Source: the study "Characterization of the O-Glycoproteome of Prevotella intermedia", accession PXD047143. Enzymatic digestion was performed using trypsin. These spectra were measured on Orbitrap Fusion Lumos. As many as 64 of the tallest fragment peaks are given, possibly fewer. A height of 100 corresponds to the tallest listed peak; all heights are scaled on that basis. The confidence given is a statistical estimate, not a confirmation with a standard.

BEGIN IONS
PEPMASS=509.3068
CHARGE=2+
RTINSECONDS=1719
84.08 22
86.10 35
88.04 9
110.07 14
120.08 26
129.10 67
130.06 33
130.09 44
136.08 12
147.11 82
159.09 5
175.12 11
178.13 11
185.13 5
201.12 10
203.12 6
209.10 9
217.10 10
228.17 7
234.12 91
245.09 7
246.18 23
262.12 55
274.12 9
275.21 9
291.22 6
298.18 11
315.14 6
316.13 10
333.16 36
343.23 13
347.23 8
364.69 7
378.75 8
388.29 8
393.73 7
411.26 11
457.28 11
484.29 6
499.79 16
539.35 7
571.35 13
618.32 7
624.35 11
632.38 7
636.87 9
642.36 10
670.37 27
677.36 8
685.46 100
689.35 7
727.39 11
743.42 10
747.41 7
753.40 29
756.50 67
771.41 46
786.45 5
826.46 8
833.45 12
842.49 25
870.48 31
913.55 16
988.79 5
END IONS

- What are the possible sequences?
    NFAPSILKK (almost certain)

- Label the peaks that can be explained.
  84.08 imm. K-NH3; 86.10 imm. L/I; 120.08 imm. F; 129.10 y1-H2O; 130.09 y1-NH3; 147.11 y1; 201.12 int(SI); 234.12 a2; 245.09 b2-NH3; 262.12 b2; 275.21 y2; 298.18 int(PSI); 315.14 b3-H2O; 316.13 b3-NH3; 333.16 b3; 343.23 y6²⁺; 378.75 y7²⁺; 388.29 y3; 411.26 int(PSIL); 539.35 int(PSILK); 685.46 y6; 756.50 y7